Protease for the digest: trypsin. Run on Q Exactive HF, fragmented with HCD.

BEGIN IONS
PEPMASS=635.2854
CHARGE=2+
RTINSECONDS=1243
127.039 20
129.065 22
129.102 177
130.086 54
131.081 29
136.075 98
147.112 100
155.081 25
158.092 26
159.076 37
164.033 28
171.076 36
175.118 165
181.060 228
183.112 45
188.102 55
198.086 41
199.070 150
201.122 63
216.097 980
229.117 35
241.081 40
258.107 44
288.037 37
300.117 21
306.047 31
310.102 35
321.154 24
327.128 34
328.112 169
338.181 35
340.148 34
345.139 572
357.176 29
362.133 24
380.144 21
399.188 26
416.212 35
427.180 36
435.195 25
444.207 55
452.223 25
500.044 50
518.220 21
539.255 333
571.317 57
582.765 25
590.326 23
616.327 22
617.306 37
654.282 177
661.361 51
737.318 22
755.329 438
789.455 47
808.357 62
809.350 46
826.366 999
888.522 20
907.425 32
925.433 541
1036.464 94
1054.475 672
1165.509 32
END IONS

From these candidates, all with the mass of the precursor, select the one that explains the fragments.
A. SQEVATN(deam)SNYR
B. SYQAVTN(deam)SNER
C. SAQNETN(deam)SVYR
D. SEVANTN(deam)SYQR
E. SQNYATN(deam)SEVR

Option A, SQEVATN(deam)SNYR.

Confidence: very strong, 99%
What each peak is: y1 = 175.12, y2 = 338.18, y3 = 452.22, y4 = 539.26, y5 = 654.28, y6 = 755.33, y7 = 826.37, y8 = 925.43, y9 = 1054.48, b2 = 216.10, b3 = 345.14, b4 = 444.21, y1-NH3 = 158.09, y2-NH3 = 321.15, y3-NH3 = 435.20, y6-H2O = 737.32, y7-H2O = 808.36, y8-H2O = 907.43, y9-H2O = 1036.46, y10-NH3 = 1165.51, y10-H2O²⁺ = 582.77, b2-H2O = 198.09, b2-NH3 = 199.07, b3-H2O = 327.13, b3-NH3 = 328.11, b4-NH3 = 427.18, a2 = 188.10, a4 = 416.21, internal-EV-CO = 201.12, internal-EV = 229.12, internal-QE = 258.11, internal-QEV = 357.18, imm. Y = 136.08